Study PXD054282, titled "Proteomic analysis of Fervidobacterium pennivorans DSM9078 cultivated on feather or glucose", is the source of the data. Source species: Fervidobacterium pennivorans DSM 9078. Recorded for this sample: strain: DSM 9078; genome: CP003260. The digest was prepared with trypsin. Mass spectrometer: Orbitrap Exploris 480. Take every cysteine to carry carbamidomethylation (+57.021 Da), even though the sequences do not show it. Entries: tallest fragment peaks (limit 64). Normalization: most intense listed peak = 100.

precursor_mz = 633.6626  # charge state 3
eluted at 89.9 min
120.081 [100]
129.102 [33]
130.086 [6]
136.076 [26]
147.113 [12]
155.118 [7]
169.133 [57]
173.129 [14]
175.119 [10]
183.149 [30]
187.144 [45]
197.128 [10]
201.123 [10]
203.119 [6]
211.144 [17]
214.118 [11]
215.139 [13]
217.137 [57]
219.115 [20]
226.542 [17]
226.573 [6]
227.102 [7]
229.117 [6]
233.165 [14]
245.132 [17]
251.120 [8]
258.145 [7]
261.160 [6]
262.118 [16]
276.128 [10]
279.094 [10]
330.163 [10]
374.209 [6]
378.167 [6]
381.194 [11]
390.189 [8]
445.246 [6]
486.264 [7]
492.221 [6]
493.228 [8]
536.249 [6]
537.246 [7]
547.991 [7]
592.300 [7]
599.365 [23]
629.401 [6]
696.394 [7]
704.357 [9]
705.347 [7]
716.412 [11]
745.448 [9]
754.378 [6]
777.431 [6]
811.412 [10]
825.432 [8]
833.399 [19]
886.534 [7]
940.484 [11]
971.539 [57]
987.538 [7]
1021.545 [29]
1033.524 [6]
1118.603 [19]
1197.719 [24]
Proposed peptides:
1) IMFGGFQFPEVEKLEK	90%
Mods: none | Calculated mass: 1897.9648 Da | Mass error: +0.6 ppm | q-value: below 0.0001 | Protein match: ABC-type Fe3+-hydroxamate transport system, periplasmic component (Ferpe_0795, H9UBL8) | Organism: Fervidobacterium pennivorans | Observed mass: 1897.966 Da | Termini: one end was not made by the enzyme
Peak labels:
120.081 [100] imm F
129.102 [33] y1-H2O
130.086 [6] y1-NH3
136.076 [26] ?
147.113 [12] y1
155.118 [7] ?
169.133 [57] ?
173.129 [14] ?
175.119 [10] ?
183.149 [30] ?
187.144 [45] ?
197.128 [10] ?
201.123 [10] ?
203.119 [6] ?
211.144 [17] ?
214.118 [11] ?
215.139 [13] ?
217.137 [57] a2
219.115 [20] ?
226.542 [17] ?
226.573 [6] ?
227.102 [7] ?
229.117 [6] ?
233.165 [14] ?
245.132 [17] b2
251.120 [8] ?
258.145 [7] y2-H2O
261.160 [6] ?
262.118 [16] int(FGG)
276.128 [10] ?
279.094 [10] ?
330.163 [10] ?
374.209 [6] ?
378.167 [6] ?
381.194 [11] ?
390.189 [8] ?
445.246 [6] ?
486.264 [7] ?
492.221 [6] ?
493.228 [8] ?
536.249 [6] ?
537.246 [7] ?
547.991 [7] ?
592.300 [7] ?
599.365 [23] ?
629.401 [6] ?
696.394 [7] int(PEVEKL)
704.357 [9] ?
705.347 [7] ?
716.412 [11] ?
745.448 [9] y6
754.378 [6] y13^2
777.431 [6] ?
811.412 [10] ?
825.432 [8] ?
833.399 [19] ?
886.534 [7] ?
940.484 [11] ?
971.539 [57] y8
987.538 [7] ?
1021.545 [29] ?
1033.524 [6] ?
1118.603 [19] y9
1197.719 [24] ?